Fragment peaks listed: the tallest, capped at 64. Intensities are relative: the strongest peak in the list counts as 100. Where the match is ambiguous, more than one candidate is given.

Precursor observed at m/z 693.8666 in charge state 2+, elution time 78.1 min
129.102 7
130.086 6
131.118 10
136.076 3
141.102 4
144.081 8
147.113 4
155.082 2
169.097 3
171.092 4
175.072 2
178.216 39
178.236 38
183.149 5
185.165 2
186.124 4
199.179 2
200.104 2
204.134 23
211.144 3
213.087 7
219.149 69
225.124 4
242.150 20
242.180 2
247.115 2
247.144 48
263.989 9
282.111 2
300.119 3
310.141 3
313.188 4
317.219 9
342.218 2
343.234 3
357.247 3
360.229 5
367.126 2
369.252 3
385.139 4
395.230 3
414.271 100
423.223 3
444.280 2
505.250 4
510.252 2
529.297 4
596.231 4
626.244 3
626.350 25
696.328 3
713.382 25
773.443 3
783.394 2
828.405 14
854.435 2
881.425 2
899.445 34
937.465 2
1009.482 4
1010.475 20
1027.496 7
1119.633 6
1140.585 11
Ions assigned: y1 +K(cam) at 204.134, y2 +L at 317.219, y3 +P at 414.271, y4 +D at 529.297, y5 +P at 626.350, y6 +S at 713.382, y7 +D at 828.405, y8 +A at 899.445, y9 +Q at 1027.496, y10 +L at 1140.585, b2 +FV at 247.144, b3 +L at 360.229, y1-H2O at 186.124, y9-NH3 at 1010.475, y9-H2O++ at 505.250, b3-H2O at 342.218, a2 at 219.149, internal PL-CO at 183.149, internal QA at 200.104, internal PL at 211.144, internal PD at 213.087, internal LQ at 242.150, internal DSP-H2O at 282.111, internal DSP at 300.119, internal PDP at 310.141, internal LQA at 313.188, internal PDPL at 423.223
Putative IDs: {"FVLQADSPDPLK(cam)": 0.65}

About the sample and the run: Taxon: Arabidopsis thaliana. The study asks whether the Arabidopsis histone chaperone ASF1 works with the HIRA (H3.3) or CAF-1 (H3.1) deposition pathway. Immunoprecipitation-mass spectrometry of tagged ASF1A and ASF1B from inflorescences identified interacting proteins, alongside genetic, chromatin and transcriptomic analyses of asf1 mutants. Sample conditions: strain: Col-0; method: IP-MS, 140 min gradient, Orbitrap. The sample was digested using trypsin. Precursor fragmentation: HCD.